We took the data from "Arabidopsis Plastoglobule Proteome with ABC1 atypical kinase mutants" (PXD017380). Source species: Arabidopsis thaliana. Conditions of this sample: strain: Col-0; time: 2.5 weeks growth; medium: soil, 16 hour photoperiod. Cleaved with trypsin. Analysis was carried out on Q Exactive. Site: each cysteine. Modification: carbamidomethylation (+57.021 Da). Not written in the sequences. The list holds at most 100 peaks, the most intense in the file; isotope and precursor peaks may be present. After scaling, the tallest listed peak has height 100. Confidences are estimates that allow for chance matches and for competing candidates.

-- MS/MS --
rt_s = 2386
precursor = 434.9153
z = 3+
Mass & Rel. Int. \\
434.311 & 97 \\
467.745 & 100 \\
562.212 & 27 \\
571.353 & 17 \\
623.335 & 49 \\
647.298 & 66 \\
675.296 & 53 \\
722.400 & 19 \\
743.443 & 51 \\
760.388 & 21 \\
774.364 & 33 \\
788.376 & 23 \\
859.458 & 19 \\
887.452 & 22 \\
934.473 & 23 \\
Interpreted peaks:
mz,ion
467.75,y8++
562.21,internal-PDVPE[Cation:Al]
623.34,y5
675.30,internal-PDVPE[Cation:Al]I
722.40,y6
934.47,y8
Candidate sequences:
1. GVVLPDVPEILK + an aluminium ion in place of three protons (+23.958 Da) (site open), probability 0.40
2. something else, probability 0.60